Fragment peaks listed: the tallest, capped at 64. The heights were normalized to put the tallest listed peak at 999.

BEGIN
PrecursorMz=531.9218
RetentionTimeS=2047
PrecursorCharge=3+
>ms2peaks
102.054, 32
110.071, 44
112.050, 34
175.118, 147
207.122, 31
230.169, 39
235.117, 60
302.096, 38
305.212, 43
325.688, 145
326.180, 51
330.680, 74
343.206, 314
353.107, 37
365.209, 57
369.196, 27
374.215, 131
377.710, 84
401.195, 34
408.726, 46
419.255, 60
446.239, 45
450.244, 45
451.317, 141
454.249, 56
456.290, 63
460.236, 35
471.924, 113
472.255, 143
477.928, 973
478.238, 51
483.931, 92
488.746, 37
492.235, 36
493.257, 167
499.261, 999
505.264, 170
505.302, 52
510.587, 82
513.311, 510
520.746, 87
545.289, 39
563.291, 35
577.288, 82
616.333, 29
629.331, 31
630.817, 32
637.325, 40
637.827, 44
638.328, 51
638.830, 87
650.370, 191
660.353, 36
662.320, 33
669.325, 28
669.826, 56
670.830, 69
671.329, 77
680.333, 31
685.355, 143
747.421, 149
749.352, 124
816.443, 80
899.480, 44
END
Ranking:
- (tmtpro)-NNM(ox)S(ph)PHGIPAR, probability 99%
Calculated mass: 1592.7455 Da | Share of listed intensity explained: 52% | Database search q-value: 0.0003 | Measured neutral mass: 1592.744 Da
Assignments: 499.261 is precursor-H3PO4^3+, 513.311 is y5, 343.206 is y3, 650.370 is y6, 747.421 is y7, 175.118 is y1, 325.688 is y6^2+, 374.215 is y7^2+, 749.352 is b4-H3PO4, 520.746 is b7-H3PO4^2+, 577.288 is b8-H3PO4^2+, 510.587 is precursor-CH4SO^3+, 816.443 is y8-H3PO4, 456.290 is y4, 419.255 is b1, 235.117 is int(PH), 505.302 is a2, 326.180 is y3-NH3, 408.726 is y8-H3PO4^2+, 110.071 is Imm-H, 305.212 is tag ion, 492.235 is b6-H3PO4^2+, 662.320 is b3-H2O, 207.122 is int(PH-CO), 680.333 is b3, 616.333 is b3-CH4SO

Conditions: Sample details: fraction: 1. The protease here was trypsin. Fragmentation used: HCD.